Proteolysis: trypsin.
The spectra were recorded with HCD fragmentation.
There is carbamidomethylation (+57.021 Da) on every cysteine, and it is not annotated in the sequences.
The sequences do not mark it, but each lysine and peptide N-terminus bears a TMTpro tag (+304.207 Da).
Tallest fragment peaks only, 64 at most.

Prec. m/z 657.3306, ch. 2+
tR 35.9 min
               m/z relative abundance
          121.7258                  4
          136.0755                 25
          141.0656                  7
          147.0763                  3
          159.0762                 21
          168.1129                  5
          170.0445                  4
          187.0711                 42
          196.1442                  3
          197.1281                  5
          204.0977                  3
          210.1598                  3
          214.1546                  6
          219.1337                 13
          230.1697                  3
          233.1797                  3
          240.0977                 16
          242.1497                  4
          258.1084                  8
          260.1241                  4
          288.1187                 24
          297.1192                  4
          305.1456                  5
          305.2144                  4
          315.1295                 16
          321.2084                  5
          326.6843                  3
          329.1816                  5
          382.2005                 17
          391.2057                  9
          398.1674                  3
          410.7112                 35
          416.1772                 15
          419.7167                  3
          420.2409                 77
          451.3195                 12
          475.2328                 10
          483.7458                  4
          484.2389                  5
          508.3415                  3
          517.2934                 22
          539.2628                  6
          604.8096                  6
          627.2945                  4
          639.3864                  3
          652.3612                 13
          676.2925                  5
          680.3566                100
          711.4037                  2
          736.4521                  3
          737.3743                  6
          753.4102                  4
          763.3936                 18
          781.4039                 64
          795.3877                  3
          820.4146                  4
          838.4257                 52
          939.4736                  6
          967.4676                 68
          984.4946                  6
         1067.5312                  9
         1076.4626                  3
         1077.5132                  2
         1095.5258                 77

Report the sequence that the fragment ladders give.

The neutral mass calculated from the precursor m/z 657.3306 and charge 2+ is 1312.647 Da.

b series | from N-terminus | start H+ (1.007):
b1 420.2409: +419.2336 = D with the terminal +304.21
b2 517.2934: +97.0525 = P
b3 680.3566: +163.0632 = Y
b4 781.4039: +101.0473 = T
b5 838.4257: +57.0218 = G
b6 967.4676: +129.0419 = E
b7 1095.5258: +128.0582 = Q
Last b ion to whole peptide (MH+, less water): 200.12 = maybe L/I + S, or T + V; order not shown

Reading, N- to C-terminus: DPYTGEQ[200.12] (unresolved stretches are given as masses).

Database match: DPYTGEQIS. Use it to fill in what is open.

200.12 = IS (calculated 200.116)
The peptide's calculated mass is 1312.647 Da.

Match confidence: 99%
Ion assignments: 680.3566 [b3], 1095.5258 [b7], 420.2409 [b1], 967.4676 [b6], 781.4039 [b4], 838.4257 [b5], 187.0711 [int. GE], 136.0755 [Y immonium], 288.1187 [int. TGE], 517.2934 [b2], 159.0762 [int. TG], 763.3936 [b4-18], 315.1295 [int. GEQ], 240.0977 [int. EQ-18], 416.1772 [int. TGEQ], 652.3612 [a3], 219.1337 [y2], 1067.5312 [a7], 258.1084 [int. EQ], 141.0656 [int. TG-18], 214.1546 [int. QI-28], 939.4736 [a6], 676.2925 [int. PYTGEQ], 329.1816 [y3-18], 820.4146 [b5-18], 297.1192 [int. GEQ-18], 305.2144 [intact tag], 753.4102 [a4], 242.1497 [int. QI], 1077.5132 [b7-18]